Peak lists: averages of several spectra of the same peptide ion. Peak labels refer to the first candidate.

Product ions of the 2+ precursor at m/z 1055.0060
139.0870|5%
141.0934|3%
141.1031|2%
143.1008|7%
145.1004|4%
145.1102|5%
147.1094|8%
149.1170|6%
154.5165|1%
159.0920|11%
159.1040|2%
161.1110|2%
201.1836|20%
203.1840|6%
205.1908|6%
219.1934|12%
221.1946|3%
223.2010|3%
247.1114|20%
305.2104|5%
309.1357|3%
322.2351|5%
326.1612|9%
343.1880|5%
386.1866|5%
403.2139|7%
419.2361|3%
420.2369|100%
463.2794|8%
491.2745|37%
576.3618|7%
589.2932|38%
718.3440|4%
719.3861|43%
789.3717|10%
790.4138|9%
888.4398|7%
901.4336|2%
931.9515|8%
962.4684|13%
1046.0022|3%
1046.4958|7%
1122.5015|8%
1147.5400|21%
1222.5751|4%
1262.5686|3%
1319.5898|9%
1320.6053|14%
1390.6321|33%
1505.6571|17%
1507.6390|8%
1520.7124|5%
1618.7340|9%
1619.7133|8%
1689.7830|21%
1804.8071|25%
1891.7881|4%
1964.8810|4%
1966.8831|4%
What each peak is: y2 +PM 247.1114, y3 +R 403.2139, y4 +W 589.2932, y5 +E 718.3440, y6 +A 789.3717, y7 +V 888.4398, y9 +C[+57.0215]V 1147.5400, y10 +D 1262.5686, y11 +G 1319.5898, y12 +A 1390.6321, y13 +D 1505.6571, y14 +L 1618.7340, y15 +A 1689.7830, b1 +[+304.2054]-D 420.2369, b2 +A 491.2745, b4 +LD 719.3861, b5 +A 790.4138, b7 +GD 962.4684, b8 +C[+57.0215] 1122.5015, b12 1520.7124, b14++ +WR 931.9515, y3-NH3 386.1866, a2 463.2794, a3 576.3618, precursor-H2O++ 1046.0022, precursor-NH3++ 1046.4958, WR internal 343.1880, W immonium 159.0920, intact tag 305.2104, y11 isotope 1320.6053, y14 isotope 1619.7133
Proposed peptides:
* [+304.2054]-DALDAGDC[+57.0215]VVAEWRPM - 0.99
Mods: an iTRAQ 8-plex tag on the N-terminus and carbamidomethylation on C8
Molecular formula: C83[13C]7H141N24[15N]O29S2
Theoretical neutral mass: 2107.9974 Da
Matched intensity: 74%
Taxon: Escherichia coli
Stretches of unproven order: P15-M16

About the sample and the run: The analysed material came from Escherichia coli. Precursor fragmentation: HCD.